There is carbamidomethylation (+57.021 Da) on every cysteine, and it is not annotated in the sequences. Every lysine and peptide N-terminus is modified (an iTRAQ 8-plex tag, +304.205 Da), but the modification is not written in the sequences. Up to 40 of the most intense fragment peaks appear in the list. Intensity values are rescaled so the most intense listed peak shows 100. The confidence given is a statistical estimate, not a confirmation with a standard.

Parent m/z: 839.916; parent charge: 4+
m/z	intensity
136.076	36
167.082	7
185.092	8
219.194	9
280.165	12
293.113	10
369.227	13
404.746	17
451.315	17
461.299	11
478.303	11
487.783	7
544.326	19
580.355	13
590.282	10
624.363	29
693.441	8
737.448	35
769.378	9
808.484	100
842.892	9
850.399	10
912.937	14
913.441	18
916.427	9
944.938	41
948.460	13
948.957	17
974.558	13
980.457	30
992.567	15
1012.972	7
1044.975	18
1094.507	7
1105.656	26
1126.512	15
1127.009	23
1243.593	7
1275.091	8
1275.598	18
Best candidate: GVYLAPSLYEAGFM[Oxidation]SM[Oxidation]AHTDADIEK
Estimated probability: 0.99
PTMs: oxidation on M14 and oxidation on M16
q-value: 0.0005
Protein match: glutamate-1-semialdehyde 2,1-aminomutase (PTTT1_LOCUS9835, A0A8J9S1V9)
Protein's organism: Phaeodactylum tricornutum
Fragment annotation:
136.076	36	immonium Y
167.082	7	int. PS-H2O
185.092	8	int. PS
219.194	9	none
280.165	12	none
293.113	10	int. YE
369.227	13	none
404.746	17	none
451.315	17	y(1)+
461.299	11	b(2)+
478.303	11	none
487.783	7	none
544.326	19	none
580.355	13	y(2)+
590.282	10	int. PSLYE
624.363	29	b(3)+
693.441	8	y(3)+
737.448	35	b(4)+
769.378	9	y(11)++
808.484	100	b(5)+
842.892	9	y(12)++
850.399	10	y(20)+++
912.937	14	y(14)-CH4SO++
913.441	18	y(14)-CH4SO++ 13C
916.427	9	y(13)++
944.938	41	y(14)++
948.460	13	y(15)-CH4SO++
948.957	17	y(15)-CH4SO++ 13C
974.558	13	b(7)-H2O+
980.457	30	y(15)++
992.567	15	b(7)+
1012.972	7	y(16)-CH4SO++
1044.975	18	y(16)++
1094.507	7	y(17)-CH4SO++
1105.656	26	b(8)+
1126.512	15	y(17)++
1127.009	23	y(17)++ 13C
1243.593	7	none
1275.091	8	b(21)++
1275.598	18	b(21)++ 13C

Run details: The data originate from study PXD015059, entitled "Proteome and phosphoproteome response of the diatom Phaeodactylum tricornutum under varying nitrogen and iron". Organism of origin: Phaeodactylum tricornutum. Experimental condition: material: cells. The proteins were cleaved with trypsin. Data were collected on LTQ Orbitrap Velos.